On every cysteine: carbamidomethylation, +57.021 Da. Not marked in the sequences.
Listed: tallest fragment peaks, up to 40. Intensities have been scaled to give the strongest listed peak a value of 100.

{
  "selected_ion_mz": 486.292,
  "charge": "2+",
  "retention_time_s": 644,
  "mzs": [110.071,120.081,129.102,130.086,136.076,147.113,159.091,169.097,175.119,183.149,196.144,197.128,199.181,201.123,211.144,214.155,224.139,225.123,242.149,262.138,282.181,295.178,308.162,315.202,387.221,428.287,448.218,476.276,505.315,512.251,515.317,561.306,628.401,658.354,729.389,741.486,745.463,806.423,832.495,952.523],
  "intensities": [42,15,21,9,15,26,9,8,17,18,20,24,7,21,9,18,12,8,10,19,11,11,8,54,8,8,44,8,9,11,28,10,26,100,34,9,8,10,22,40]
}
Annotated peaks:
| m/z | ion |
|---|---|
| 147.113 | y_1 |
| 315.202 | y_3 |
| 428.287 | y_4 |
| 515.317 | y_5 |
| 628.401 | y_6 |
| 741.486 | y_7 |
| 129.102 | y_1-H2O |
| 130.086 | y_1-NH3 |
| 201.123 | y_2-NH3 |
| 282.181 | internal LPA |
Sequences that fit: {"ETLLSLPAK": 0.99}
Elemental formula: C44H78N10O14 | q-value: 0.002 | Measured neutral mass: 970.569 Da | Order not shown by the fragments: E1-T2, P7-A8

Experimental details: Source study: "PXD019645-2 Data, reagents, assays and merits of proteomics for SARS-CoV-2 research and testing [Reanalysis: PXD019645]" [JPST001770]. Digestion protease: trypsin. Instrument | Orbitrap Fusion Lumos.